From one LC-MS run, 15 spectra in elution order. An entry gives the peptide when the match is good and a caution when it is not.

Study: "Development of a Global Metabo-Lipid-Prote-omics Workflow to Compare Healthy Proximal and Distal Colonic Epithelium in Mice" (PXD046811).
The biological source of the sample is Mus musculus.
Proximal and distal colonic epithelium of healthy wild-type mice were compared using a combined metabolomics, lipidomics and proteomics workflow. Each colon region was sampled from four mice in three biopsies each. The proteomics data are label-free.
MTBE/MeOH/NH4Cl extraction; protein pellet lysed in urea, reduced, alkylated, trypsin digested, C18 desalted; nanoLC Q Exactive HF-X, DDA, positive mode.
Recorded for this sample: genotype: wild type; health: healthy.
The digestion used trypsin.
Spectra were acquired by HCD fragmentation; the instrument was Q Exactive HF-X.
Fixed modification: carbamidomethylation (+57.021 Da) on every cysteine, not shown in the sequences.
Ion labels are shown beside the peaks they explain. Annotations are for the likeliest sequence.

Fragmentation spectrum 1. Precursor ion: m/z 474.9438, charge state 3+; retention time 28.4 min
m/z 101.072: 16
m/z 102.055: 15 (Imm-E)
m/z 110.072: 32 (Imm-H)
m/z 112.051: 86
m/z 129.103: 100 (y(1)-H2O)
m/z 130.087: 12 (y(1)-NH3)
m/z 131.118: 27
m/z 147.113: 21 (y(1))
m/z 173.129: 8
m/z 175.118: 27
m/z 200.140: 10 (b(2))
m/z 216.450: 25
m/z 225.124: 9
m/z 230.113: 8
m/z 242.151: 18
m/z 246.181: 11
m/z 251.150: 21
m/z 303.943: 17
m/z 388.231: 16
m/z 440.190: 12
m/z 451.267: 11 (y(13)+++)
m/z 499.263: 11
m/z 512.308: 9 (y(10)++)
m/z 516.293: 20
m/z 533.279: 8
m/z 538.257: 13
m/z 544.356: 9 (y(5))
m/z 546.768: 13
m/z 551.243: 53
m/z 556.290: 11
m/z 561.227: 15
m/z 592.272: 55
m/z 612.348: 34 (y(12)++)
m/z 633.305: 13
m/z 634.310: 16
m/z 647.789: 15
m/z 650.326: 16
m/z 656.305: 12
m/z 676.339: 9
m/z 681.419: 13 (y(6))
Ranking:
1) AKAESAALHAGLRK (0.90)
Formula: C61H107N21O18
Protein's organism: Mus musculus
Neutral mass: 1421.810 Da
Stretches of unproven order: A3-E4, S5-L8, A10-R13

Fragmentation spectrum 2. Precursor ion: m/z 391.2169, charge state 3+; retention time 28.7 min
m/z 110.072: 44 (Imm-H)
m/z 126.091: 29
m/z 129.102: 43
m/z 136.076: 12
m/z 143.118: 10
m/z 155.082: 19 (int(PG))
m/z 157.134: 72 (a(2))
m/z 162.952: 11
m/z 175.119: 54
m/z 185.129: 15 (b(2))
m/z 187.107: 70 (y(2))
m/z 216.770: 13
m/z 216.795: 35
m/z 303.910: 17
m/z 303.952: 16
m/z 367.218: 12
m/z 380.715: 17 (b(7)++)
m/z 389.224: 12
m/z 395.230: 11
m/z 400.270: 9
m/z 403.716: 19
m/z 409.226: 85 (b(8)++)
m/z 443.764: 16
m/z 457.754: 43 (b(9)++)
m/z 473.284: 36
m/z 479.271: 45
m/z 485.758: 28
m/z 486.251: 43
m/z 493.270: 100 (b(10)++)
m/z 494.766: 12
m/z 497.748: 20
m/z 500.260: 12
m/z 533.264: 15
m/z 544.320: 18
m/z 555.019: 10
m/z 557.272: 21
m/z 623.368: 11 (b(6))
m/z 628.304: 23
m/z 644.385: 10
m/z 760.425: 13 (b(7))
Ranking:
1) ALRPGQHGPAPA (0.99)
Formula: C51H82N18O14
Protein's organism: Mus musculus
Neutral mass: 1170.629 Da
Stretches of unproven order: A1-L2, R3-Q6, P11-A12

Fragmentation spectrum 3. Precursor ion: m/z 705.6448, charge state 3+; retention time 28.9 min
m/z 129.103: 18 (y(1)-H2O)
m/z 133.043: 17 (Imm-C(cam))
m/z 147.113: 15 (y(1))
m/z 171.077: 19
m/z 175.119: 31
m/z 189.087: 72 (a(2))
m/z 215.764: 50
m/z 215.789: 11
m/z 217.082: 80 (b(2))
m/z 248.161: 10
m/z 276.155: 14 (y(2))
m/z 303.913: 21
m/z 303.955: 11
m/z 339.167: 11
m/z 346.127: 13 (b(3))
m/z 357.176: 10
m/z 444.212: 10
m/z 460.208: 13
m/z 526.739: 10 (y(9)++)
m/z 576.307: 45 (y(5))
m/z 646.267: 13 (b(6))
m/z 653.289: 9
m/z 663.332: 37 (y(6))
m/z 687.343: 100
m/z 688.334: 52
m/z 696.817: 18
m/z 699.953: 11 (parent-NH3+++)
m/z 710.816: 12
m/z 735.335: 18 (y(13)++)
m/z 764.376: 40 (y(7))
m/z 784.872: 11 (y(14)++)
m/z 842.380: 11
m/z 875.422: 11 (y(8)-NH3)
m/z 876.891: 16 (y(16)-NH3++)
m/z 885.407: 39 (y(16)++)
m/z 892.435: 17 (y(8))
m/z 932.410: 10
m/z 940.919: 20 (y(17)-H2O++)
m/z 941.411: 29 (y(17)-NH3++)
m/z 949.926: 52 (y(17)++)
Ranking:
1) SEESNVKDSSCQTSNSVEK (0.99)
Formula: C81H135N25O39S
Protein's organism: Mus musculus
Neutral mass: 2113.913 Da
Stretches of unproven order: S1-E2, S4-N5, K7-S10, N15-V17

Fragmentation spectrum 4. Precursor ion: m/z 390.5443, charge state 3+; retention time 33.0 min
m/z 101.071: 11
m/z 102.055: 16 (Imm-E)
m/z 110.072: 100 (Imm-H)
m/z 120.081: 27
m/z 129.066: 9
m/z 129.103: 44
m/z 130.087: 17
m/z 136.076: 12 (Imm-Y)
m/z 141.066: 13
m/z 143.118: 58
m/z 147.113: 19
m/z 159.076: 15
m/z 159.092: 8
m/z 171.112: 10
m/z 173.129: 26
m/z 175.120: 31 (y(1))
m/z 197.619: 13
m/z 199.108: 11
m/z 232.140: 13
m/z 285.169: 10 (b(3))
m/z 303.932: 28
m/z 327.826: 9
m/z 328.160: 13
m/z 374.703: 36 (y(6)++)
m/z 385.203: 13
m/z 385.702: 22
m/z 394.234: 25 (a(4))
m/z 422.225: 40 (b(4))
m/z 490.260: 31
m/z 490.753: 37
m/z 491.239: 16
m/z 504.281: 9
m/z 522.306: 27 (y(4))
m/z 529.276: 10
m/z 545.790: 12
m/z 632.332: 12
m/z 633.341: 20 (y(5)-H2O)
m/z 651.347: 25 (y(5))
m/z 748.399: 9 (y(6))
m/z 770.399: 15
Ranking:
1) RGAHPEAYLR (0.99)
Formula: C51H80N18O14
Protein's organism: Mus musculus
Neutral mass: 1168.611 Da
Stretches of unproven order: R1-A3, A7-L9

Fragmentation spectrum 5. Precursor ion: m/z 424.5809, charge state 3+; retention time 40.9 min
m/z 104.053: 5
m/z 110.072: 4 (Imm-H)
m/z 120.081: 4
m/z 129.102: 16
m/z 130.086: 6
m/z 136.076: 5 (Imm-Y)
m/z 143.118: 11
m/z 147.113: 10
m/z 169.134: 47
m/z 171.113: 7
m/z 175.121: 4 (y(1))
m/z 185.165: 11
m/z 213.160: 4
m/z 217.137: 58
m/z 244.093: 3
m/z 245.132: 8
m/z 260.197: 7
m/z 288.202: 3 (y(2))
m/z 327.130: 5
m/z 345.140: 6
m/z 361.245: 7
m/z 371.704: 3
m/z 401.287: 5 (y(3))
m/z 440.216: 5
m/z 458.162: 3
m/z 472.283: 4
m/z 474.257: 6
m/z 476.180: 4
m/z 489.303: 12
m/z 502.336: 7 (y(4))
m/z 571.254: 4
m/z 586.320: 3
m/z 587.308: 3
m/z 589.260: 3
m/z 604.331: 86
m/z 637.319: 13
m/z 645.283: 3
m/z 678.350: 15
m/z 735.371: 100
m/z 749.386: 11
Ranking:
1) AKYHGNVTLLR (0.90)
Formula: C57H94N18O15
Protein's organism: Mus musculus
Neutral mass: 1270.721 Da
Stretches of unproven order: A1-V7

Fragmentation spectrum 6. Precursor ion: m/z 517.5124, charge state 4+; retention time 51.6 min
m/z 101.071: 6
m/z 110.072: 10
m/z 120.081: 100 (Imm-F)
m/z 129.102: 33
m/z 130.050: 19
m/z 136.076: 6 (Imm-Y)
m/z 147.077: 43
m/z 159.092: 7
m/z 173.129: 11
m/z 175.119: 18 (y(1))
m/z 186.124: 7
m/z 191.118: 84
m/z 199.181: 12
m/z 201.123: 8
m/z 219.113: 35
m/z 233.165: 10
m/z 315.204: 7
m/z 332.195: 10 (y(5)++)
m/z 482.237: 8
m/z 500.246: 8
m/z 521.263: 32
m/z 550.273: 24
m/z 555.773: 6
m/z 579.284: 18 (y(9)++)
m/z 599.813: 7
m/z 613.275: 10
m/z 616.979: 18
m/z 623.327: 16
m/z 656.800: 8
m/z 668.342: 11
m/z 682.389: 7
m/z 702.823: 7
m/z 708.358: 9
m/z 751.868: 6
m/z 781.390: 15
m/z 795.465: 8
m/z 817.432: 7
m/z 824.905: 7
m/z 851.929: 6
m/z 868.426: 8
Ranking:
1) EPLLENLTSEYDLDLFR (0.60)
Neutral mass: 2066.020 Da

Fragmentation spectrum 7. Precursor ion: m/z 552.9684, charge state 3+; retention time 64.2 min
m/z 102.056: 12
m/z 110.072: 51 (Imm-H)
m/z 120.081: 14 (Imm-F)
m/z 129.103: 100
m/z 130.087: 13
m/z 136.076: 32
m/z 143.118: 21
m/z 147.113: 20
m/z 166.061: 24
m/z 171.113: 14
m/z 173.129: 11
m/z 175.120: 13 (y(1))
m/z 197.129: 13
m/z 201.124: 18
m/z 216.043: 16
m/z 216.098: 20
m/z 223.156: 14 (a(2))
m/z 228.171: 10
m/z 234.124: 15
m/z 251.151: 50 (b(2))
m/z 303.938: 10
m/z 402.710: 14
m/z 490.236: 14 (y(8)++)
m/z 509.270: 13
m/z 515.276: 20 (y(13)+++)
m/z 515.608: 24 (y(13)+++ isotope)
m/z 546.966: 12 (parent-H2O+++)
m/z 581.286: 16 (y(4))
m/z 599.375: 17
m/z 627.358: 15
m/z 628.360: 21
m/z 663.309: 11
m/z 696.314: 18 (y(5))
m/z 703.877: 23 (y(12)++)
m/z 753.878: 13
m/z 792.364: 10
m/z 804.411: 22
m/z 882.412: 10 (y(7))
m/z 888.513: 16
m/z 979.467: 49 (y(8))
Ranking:
1) LHSLVKPSVDFVCR (0.90)
Formula: C74H121N21O20S
Protein's organism: Mus musculus
Neutral mass: 1655.883 Da
Stretches of unproven order: S3-K6, S8-V9, F11-C13

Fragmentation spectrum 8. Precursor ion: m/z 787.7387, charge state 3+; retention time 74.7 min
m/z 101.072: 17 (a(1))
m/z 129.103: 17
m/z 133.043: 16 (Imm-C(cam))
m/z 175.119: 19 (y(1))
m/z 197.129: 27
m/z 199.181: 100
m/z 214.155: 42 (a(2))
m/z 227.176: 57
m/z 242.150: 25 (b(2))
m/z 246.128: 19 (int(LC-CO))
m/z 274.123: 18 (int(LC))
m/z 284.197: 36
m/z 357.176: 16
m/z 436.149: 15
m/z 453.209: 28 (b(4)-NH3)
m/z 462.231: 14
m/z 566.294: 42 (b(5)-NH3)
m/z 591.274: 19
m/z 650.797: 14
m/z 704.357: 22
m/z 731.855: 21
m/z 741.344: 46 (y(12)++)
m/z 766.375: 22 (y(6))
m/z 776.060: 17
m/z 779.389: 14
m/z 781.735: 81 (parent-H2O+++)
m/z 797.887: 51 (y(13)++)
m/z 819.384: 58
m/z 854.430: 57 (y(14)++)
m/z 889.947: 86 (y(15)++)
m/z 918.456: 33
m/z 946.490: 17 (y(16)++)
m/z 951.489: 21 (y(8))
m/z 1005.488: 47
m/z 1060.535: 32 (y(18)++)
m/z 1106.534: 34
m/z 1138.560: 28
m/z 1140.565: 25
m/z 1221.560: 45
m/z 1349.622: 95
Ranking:
1) QLNNLALLCQNQGKYEAVER (0.90)
Formula: C100H165N31O33S
Protein's organism: Mus musculus
Neutral mass: 2360.194 Da
Stretches of unproven order: Q1-L2, C9-Q12, G13-K14, Y15-E19
Probably co-isolated: ILGADTSVDLEETGR (2+, m/z 788.40): b(2) 227.18, b(3) 284.20, y(4) 462.23, y(5) 591.27, y(6) 704.36, y(7) 819.38, y(8) 918.46, y(9) 1005.49, y(10) 1106.53, y(11) 1221.56, y(13) 1349.62

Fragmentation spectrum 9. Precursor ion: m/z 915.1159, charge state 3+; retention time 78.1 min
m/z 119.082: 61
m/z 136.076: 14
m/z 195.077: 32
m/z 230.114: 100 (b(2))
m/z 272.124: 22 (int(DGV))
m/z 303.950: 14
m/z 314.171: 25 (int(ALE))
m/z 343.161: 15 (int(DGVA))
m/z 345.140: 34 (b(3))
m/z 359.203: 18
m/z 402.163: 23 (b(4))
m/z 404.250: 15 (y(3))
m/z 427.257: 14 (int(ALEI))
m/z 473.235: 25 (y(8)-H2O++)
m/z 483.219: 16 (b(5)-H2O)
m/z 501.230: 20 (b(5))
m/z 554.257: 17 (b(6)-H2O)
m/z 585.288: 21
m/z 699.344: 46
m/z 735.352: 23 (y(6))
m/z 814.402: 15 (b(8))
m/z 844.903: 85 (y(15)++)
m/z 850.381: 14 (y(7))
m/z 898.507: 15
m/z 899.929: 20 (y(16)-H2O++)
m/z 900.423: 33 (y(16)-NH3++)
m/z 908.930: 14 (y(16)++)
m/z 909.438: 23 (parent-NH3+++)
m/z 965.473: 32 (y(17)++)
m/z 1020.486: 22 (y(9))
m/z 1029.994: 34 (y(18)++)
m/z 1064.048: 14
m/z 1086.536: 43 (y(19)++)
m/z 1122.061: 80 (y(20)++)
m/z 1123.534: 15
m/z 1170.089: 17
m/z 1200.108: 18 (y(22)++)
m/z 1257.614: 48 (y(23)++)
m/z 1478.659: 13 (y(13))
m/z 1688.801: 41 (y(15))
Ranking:
1) TQDGVALEIQPLNSQEGLDSEDKEK (0.99)
Formula: C114H187N31O47
Protein's organism: Mus musculus
Neutral mass: 2742.326 Da
Stretches of unproven order: T1-Q2, P11-L12, N13-E16, G17-L18, S20-D22, K23-K25

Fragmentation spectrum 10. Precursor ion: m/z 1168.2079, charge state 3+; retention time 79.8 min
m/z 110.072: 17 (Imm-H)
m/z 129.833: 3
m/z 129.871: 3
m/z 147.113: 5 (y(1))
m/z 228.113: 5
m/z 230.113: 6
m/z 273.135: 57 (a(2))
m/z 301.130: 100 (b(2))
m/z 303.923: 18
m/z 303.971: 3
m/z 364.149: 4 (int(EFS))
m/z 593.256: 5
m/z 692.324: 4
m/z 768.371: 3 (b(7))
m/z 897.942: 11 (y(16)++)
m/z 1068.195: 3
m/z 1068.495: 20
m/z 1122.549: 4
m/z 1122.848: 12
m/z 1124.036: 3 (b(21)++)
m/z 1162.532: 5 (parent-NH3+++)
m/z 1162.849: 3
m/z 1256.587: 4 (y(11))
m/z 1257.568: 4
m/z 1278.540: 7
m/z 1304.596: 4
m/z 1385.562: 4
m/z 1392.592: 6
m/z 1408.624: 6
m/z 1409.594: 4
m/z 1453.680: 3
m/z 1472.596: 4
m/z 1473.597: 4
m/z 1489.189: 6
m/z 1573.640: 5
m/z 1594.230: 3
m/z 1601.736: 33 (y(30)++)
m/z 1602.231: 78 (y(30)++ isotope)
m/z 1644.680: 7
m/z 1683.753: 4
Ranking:
1) HYPEAGIQYSSTTTGDGRPLDIEFSGSCSLEK (0.60)
Neutral mass: 3501.602 Da

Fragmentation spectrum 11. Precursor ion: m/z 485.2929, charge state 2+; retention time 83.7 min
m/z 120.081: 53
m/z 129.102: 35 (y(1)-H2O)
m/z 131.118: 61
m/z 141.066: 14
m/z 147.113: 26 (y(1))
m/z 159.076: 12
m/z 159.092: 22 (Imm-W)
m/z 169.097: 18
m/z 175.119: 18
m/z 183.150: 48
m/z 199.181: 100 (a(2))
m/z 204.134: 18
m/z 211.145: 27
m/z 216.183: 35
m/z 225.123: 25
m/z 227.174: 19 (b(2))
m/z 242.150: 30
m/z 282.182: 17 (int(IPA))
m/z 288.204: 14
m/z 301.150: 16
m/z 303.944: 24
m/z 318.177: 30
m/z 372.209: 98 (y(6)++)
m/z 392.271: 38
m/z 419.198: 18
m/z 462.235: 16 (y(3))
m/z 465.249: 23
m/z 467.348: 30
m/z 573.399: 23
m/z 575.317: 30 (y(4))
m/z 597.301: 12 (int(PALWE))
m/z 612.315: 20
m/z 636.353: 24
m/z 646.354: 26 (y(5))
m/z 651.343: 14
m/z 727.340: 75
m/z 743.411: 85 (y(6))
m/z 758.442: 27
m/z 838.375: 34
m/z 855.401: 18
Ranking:
1) LIPALWEK (0.99)
Formula: C48H76N10O11
Protein's organism: Mus musculus
Neutral mass: 968.571 Da
Stretches of unproven order: W6-E7

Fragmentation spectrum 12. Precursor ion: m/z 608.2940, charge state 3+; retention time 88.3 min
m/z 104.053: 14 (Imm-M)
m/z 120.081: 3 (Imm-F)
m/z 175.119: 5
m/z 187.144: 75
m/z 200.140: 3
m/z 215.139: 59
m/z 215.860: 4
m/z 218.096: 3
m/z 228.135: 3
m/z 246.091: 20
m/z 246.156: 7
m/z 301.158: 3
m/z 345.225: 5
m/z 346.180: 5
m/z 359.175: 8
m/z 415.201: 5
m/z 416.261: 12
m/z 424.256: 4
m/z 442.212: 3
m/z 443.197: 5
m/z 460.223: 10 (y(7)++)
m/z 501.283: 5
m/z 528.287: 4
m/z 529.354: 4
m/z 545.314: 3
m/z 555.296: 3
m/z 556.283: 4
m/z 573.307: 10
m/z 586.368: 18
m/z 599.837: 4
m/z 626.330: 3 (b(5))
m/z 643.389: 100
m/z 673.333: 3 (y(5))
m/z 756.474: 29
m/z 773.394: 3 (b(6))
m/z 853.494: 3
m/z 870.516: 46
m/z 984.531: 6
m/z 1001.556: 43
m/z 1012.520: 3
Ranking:
1) HFELVFMVM(ox)PEHYK (0.75)
2) HFELVFM(ox)VMPEHYK (0.15)
Localization is not certain.
Neutral mass: 1821.860 Da
Probably co-isolated: TLMNLGGLAVAR (2+, m/z 608.35): y(1) 175.12, b(2) 215.14, y(2) 246.16, y(3) 345.23, b(3) 346.18, y(4) 416.26, b(5) 573.31, y(6) 586.37, y(7) 643.39, y(8) 756.47, y(9) 870.52, y(10) 1001.56

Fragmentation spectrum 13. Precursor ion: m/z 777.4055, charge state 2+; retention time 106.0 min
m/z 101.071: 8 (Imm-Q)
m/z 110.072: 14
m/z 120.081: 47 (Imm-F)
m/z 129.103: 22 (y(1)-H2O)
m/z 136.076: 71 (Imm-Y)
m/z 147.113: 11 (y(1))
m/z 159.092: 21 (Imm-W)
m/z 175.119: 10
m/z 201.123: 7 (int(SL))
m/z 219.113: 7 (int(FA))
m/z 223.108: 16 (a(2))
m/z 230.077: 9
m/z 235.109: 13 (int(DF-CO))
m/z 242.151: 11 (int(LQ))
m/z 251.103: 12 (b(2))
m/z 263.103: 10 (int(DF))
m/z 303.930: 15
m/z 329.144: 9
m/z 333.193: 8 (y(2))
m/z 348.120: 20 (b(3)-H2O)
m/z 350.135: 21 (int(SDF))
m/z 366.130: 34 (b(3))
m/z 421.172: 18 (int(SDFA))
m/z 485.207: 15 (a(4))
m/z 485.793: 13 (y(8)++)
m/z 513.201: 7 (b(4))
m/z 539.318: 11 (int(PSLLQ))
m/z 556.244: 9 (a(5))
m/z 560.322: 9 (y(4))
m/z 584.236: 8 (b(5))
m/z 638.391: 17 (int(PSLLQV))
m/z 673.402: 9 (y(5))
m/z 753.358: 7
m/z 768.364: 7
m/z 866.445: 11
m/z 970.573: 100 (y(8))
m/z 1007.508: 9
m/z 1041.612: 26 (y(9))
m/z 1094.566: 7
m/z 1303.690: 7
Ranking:
1) YSDFAPSLLQVWK (0.99)
Formula: C75H108N16O20
Protein's organism: Mus musculus
Neutral mass: 1552.796 Da
Stretches of unproven order: Y1-S2, P6-L8, Q10-V11

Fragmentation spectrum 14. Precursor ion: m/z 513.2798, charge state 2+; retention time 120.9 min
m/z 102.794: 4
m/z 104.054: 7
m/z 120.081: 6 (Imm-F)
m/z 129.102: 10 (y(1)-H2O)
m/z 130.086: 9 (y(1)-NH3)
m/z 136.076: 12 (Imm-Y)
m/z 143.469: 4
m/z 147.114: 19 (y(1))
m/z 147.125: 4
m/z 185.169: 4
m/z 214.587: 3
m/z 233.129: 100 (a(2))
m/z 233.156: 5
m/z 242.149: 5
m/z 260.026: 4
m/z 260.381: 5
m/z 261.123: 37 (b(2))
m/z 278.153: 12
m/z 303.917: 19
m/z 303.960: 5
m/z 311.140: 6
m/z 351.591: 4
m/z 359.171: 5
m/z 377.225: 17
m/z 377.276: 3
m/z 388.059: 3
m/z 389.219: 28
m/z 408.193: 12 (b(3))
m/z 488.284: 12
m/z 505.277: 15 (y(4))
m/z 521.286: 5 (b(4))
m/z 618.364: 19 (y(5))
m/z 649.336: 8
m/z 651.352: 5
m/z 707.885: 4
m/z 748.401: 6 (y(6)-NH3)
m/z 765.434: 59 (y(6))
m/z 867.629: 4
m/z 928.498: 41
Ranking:
1) YPFICVVK (0.80)
2) PYFICVVK (0.20)
The order of two neighbouring residues is in doubt.
Neutral mass: 1024.545 Da

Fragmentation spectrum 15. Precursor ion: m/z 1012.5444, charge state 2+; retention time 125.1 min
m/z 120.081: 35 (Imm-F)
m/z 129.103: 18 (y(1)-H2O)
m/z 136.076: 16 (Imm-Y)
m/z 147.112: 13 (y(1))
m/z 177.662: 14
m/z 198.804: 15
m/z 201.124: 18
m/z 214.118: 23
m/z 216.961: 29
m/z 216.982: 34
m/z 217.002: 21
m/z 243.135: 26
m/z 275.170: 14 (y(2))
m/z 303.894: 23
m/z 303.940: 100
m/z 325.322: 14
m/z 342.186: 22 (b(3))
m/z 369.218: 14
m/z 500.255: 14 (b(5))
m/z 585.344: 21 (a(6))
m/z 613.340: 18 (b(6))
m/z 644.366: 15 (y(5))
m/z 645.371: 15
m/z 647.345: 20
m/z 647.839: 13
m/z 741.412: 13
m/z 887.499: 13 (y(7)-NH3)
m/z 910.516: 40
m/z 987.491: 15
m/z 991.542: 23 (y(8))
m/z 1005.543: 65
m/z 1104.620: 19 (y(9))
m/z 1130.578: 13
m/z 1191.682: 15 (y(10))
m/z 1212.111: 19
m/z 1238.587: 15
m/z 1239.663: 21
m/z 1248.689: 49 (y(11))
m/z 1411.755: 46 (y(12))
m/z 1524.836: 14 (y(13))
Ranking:
1) MPLSALYGSLSFLQQLQK (0.99)
Formula: C93H150N22O26S
Neutral mass: 2023.074 Da
Stretches of unproven order: M1-L3, S4-A5, S11-L13, Q14-L16